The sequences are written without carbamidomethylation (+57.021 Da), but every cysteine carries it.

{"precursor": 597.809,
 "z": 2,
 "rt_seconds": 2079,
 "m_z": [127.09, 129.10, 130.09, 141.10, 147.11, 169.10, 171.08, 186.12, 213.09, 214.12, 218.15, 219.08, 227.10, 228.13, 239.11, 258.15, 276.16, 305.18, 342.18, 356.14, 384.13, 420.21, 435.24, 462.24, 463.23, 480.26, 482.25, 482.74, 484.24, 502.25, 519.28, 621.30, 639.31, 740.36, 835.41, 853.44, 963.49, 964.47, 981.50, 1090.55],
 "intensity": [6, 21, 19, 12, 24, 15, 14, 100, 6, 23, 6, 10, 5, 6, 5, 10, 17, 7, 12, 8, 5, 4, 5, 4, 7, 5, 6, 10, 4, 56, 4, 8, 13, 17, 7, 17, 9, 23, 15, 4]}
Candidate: NVQLTHPEEK (very strong)
Modifications: none
Elemental formula: C51H83N15O18
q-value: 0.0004
From protein: SoxAX cytochrome complex subunit A (soxA, Q1LHT4)
Protein positions: 170-179
Species: Cupriavidus metallidurans
Neutral mass: 1193.603 Da
Cleavage: one end was not made by the enzyme
Order not shown by the fragments: N1-V2, P7-E8
Explained peaks: y1-H2O = 129.10, y1-NH3 = 130.09, y1 = 147.11, a2 = 186.12, b2 = 214.12, int PE = 227.10, int VQ = 228.13, int TH = 239.11, y2-H2O = 258.15, y2 = 276.16, b3 = 342.18, int PEE = 356.14, int QLTH = 480.26, y8-H2O^2 = 482.25, y8-NH3^2 = 482.74, y4-H2O = 484.24, y4 = 502.25, y5-H2O = 621.30, y5 = 639.31, y6 = 740.36, y7 = 853.44, y8-H2O = 963.49, y8-NH3 = 964.47, y8 = 981.50

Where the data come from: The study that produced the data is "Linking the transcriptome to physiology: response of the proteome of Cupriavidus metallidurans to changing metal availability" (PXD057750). Organism(s): Cupriavidus metallidurans CH34. Sample details: medium: Tris-buffered mineral salt medium with sodium gluconate. Proteins were subjected to digestion with trypsin. Fragment spectra were generated by HCD and measured on Orbitrap Exploris 480.